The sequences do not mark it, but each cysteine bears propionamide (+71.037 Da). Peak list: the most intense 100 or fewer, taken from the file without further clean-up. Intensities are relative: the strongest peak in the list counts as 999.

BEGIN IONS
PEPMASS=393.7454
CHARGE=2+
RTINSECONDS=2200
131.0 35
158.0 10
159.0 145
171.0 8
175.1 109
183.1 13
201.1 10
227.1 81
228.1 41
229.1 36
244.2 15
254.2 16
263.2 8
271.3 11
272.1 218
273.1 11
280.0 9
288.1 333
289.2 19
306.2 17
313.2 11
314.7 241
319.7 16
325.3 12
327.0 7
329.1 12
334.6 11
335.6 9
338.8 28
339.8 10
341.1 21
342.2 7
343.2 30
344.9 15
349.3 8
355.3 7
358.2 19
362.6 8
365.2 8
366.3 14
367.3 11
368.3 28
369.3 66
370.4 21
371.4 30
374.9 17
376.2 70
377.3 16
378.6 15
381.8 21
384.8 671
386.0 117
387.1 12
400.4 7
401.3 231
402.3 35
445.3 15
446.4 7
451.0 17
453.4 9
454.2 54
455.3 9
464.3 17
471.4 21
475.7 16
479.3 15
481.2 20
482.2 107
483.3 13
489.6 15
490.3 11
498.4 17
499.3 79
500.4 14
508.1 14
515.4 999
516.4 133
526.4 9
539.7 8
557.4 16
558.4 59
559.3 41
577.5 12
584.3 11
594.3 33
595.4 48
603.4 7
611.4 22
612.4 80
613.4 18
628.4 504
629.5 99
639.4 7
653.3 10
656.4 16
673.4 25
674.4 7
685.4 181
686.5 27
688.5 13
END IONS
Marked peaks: 175.1 -> y1 +R; 288.1 -> y2 +L; 401.3 -> y3 +L; 515.4 -> y4 +N; 628.4 -> y5 +L; 314.7 -> y5(2+); 685.4 -> y6 +G; 343.2 -> y6(2+); 159.0 -> b2 +TG; 272.1 -> b3 +L; 499.3 -> b5 +NL; 612.4 -> b6 +L; 611.4 -> y5-17; 368.3 -> b4-18; 482.2 -> b5-17; 594.3 -> b6-18; 595.4 -> b6-17; 131.0 -> a2; 384.8 -> precursor-18(2+); 402.3 -> y3 iso1; 483.3 -> b5-17 iso1; 500.4 -> b5 iso1; 516.4 -> y4 iso1; 613.4 -> b6 iso1; 629.5 -> y5 iso1; 686.5 -> y6 iso1
Sequences that fit:
  TGLNLLR	very high, 99%
Elemental formula: C34H63N11O10 | Theoretical neutral mass: 785.4759 Da | Precursor error: +0.4 ppm | Backbone bonds with an ion: 6 of 6 | Neutral mass: 785.476 Da | Residues whose order the peaks leave open: none

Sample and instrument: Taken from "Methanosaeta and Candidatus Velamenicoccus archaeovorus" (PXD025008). Conditions of this sample: run type: fraction series; organism: Methanosaeta and Candidatus Velamenicoccus archaeovorus (enrichment culture); material: cells; medium: methanogenic medium with limonene as carbon source; fraction: gel slice 10. The sample was digested using trypsin. For these measurements the instrument was LTQ Orbitrap Velos and fragmentation was done by CID. MS2 resolution: low (0.5 m/z tolerance).